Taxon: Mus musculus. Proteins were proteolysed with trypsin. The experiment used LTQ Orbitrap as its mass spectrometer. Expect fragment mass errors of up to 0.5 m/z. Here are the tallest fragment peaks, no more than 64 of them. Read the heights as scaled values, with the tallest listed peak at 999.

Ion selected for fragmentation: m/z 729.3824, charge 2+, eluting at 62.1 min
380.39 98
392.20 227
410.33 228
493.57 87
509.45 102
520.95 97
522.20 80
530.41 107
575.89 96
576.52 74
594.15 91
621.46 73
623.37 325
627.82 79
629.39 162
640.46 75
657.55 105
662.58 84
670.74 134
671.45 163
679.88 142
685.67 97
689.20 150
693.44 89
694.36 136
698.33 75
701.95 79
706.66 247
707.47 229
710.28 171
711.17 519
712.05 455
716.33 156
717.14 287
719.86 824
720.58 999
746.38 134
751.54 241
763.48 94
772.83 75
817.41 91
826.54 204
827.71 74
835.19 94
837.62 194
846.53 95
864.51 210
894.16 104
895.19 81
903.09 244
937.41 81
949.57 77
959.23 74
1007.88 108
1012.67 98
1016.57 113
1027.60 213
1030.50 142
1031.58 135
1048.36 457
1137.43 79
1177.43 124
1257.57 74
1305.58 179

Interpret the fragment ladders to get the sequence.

The precursor ion at m/z 729.3824 carries charge 2+, so its neutral mass is 1456.750 Da.

y series, read from the C-terminus, starting from water plus a proton (19.018):
y? 410.33: +391.31 = a gap, left open
y? 509.45: +99.12 = V
y? 623.37: +113.92 = N
y? 751.54: +128.17 = K/Q
y? 864.51: +112.97 = L/I
y? 1027.60: +163.09 = Y
y? 1257.57: +229.97 = a gap, perhaps D + D, or E + T, or M + V
From: last y ion; to: whole peptide (MH+); difference: 200.19 = a gap, perhaps A + E, or L/I + S, or T + V

b series, N-terminal residue first, counted from a proton (1.007):
b? 594.15: +593.14 = a gap, left open
b? 949.57: +355.42 = a gap, left open
b? 1048.36: +98.79 = V
b? 1177.43: +129.07 = E
b? 1305.58: +128.15 = K/Q
How far from the last b ion to MH+ minus water? 134.17 = a gap, left open

Combined: [gap 200.19][gap 229.97]YL(K/Q)NVE(K/Q)[gap 134.17]. These steps give only the mass of each gap. I and L are not distinguished.

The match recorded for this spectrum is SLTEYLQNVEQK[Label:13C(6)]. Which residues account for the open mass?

The gap of 200.19 is SL, calculated 200.116.
The gap of 229.97 is TE, calculated 230.090.
The gap of 134.17 is K[Label:13C(6)], calculated 134.115.
The peptide's calculated mass is 1456.751 Da.

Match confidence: confident
Interpreted peaks:
- y3-H2O, 392.20
- y3, 410.33
- y4, 509.45
- b5-H2O, 576.52
- b5, 594.15
- y5, 623.37
- y10++, 629.39
- precursor-H2O++, 720.58
- y6, 751.54
- b7-H2O, 817.41
- y7-H2O, 846.53
- y7, 864.51
- b8, 949.57
- y8, 1027.60
- b9-H2O, 1030.50
- b9, 1048.36
- b10, 1177.43
- y10, 1257.57
- b11, 1305.58